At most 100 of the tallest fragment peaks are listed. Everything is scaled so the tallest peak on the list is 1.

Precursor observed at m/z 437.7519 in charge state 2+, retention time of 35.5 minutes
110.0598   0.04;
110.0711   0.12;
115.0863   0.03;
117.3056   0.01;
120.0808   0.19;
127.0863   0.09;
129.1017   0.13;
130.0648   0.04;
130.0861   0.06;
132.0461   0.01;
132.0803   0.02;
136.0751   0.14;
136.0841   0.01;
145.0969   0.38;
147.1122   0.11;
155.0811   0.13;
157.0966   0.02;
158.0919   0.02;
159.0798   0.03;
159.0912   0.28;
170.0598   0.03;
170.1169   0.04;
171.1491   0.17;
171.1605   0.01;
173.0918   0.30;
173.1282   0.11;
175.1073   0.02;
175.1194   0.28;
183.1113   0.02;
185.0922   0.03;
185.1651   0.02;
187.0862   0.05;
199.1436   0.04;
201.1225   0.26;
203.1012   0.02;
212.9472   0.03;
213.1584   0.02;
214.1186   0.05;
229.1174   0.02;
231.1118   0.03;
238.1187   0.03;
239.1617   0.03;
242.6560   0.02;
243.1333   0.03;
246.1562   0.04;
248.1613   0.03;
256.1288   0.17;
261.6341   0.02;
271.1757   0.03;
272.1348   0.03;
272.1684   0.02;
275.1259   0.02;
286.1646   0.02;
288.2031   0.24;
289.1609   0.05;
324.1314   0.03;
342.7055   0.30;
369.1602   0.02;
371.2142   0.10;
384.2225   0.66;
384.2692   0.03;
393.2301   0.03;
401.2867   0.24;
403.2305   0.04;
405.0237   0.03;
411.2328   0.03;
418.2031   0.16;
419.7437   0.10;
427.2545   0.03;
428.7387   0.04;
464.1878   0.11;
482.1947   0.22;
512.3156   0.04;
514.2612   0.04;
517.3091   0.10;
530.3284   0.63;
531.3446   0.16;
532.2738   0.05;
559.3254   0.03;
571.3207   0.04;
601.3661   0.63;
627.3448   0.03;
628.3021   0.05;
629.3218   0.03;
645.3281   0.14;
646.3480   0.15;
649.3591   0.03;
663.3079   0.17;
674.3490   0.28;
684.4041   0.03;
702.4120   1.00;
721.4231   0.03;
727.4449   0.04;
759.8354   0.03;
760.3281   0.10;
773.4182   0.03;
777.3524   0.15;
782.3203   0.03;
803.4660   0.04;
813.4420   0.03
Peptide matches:
* ATTAELLR [very likely]
Mods: none
Chemical formula: C37H67N11O13
Precursor error: -3.1 ppm
Explained intensity: 44%
Bonds covered: 7 of 7
Observed mass: 873.489 Da
Order taken from the database: none
Assignments:
175.1194: y1
288.2031: y2
401.2867: y3
530.3284: y4
601.3661: y5
702.4120: y6
803.4660: y7
173.0918: b2
158.0919: y1-NH3
271.1757: y2-NH3
512.3156: y4-H2O
684.4041: y6-H2O
342.7055: y6-H2O^2+
393.2301: y7-H2O^2+
155.0811: b2-H2O
256.1288: b3-H2O
145.0969: a2
175.1073: internal TT-CO
185.0922: internal TT-H2O
203.1012: internal TT
243.1333: internal EL
427.2545: internal AELL

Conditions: Taxonomy: Homo sapiens. Cleaved with trypsin. Fragmentation method: HCD.